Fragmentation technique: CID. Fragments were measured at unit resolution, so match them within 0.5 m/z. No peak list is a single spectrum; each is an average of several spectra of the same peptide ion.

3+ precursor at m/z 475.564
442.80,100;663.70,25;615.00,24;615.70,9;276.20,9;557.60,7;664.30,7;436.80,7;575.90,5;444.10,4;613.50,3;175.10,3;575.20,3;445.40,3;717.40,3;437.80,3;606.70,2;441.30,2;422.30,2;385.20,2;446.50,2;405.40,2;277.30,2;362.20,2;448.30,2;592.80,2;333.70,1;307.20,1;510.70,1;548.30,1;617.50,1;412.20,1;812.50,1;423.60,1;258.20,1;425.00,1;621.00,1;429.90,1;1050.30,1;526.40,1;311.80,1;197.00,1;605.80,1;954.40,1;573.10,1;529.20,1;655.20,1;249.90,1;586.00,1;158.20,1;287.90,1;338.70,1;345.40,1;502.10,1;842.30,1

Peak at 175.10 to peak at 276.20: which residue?
A difference of 101.10 is observed; it matches threonine (T), residue mass 101.05.

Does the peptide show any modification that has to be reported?
No modifications to list.

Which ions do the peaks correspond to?
- 175.10: y1 +R
- 276.20: y2 +T
- 613.50: y5 +HAE
- 557.60: y10^2
- 615.00: y11^2 +D
- 663.70: y12^2 +P
- 442.80: y12^3
- 575.20: b11^2

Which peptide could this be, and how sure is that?
VPDGDVTQHAETR
P(correct): 0.99